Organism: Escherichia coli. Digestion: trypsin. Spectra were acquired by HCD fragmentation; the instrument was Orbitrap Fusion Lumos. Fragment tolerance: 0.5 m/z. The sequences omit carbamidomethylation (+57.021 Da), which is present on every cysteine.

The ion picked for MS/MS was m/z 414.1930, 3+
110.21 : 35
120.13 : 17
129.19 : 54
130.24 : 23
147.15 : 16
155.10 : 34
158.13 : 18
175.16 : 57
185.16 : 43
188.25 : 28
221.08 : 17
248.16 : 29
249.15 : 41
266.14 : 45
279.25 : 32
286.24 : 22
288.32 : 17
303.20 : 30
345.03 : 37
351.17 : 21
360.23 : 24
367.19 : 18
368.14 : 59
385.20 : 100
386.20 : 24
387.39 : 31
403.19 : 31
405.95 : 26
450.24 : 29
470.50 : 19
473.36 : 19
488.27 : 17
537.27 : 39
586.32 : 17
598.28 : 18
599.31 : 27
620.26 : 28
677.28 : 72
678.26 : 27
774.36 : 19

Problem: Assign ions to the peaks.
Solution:
ion	m/z
imm. H	110.21
imm. F	120.13
y1-NH3	158.13
y1	175.16
b2-H2O	248.16
b2-NH3	249.15
b2	266.14
b5²⁺	279.25
y3-NH3	286.24
y3	303.20
b3-H2O	385.20
b3	403.19
y4	450.24
y9²⁺	488.27
y5	537.27

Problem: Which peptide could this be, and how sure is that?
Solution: HQHPGM[Oxidation]SFGAR, very high

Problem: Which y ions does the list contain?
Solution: y1, y3, y4, y5 and y9.